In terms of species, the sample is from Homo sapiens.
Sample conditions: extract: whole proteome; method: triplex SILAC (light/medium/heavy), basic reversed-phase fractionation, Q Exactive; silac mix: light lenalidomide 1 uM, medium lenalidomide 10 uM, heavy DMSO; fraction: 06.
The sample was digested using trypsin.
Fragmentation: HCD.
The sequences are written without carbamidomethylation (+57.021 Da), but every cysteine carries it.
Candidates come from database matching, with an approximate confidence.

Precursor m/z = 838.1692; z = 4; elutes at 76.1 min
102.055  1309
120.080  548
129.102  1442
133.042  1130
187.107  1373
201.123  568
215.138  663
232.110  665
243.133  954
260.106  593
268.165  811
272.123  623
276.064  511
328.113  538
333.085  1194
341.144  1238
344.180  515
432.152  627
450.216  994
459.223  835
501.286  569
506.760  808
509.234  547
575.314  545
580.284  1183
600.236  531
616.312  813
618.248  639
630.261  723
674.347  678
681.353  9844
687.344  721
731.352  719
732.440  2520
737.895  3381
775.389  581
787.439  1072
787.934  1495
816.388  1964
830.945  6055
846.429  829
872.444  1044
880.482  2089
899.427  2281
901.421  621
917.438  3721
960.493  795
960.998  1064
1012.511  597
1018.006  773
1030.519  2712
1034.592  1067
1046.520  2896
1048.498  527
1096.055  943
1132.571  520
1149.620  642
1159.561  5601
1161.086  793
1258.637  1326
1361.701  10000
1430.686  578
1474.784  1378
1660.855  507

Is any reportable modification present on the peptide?
Modifications to report: none.

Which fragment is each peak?
732.440 y6, 1034.592 y9, 1149.620 y10, 575.314 y10(2+), 1361.701 y12, 681.353 y12(2+), 1474.784 y13, 737.895 y13(2+), 787.439 y14(2+), 830.945 y15(2+), 880.482 y16(2+), 960.493 y17(2+), 1018.006 y18(2+), 1046.520 y19(2+), 1096.055 y20(2+), 501.286 b4, 616.312 b5, 687.344 b6, 344.180 b6(2+), 816.388 b7, 917.438 b8, 459.223 b8(2+), 1030.519 b9, 1159.561 b10, 580.284 b10(2+), 1258.637 b11, 1430.686 b13, 899.427 b8-H2O, 450.216 b8-H2O(2+), 1012.511 b9-H2O, 506.760 b9-H2O(2+), 187.107 internal VS, 215.138 internal TL, 232.110 internal VC-CO, 243.133 internal LE, 260.106 internal VC, 272.123 internal VGD, 276.064 internal DC, 328.113 internal PDD, 333.085 internal GDC, 432.152 internal VGDC, 102.055 imm. E, 133.042 imm. C(cam), 787.934 y14(2+)+i, 960.998 y17(2+)+i

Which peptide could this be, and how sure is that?
1. KVCIDAETLEVGDCVSVIPDDSSKPLYLAR, 99%

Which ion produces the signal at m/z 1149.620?
At m/z 1149.620 the ion is y10, which denotes the last 10 residues (DSSKPLYLAR), charge 1+.

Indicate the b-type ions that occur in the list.
b4, b5, b6, b7, b8, b9, b10, b11 and b13.